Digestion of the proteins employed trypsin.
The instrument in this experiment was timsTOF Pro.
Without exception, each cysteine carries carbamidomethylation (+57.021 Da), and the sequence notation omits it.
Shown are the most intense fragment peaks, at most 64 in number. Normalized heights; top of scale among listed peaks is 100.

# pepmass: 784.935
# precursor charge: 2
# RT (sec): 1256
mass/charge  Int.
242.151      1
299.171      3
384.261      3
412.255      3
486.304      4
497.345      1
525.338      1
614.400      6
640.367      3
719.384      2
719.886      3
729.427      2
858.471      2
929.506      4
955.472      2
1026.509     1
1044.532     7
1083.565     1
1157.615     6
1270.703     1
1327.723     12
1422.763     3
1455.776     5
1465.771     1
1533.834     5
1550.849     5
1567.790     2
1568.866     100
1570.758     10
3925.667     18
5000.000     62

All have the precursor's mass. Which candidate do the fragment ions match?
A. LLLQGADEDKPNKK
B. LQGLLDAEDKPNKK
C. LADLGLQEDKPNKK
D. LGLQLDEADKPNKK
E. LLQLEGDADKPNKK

B

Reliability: confident
Matched peaks:
1568.866,precursor
1327.723,y12
1044.532,y9
1157.615,y10
614.400,y5
1455.776,y13
486.304,y4
929.506,y8
719.886,y13-NH3²⁺
1422.763,b13
412.255,b4
299.171,b3
384.261,a4
640.367,b6
955.472,b9
858.471,y7
729.427,y6
719.384,y13-H2O²⁺
497.345,a5
525.338,b5
1083.565,b10
242.151,b2
1270.703,y11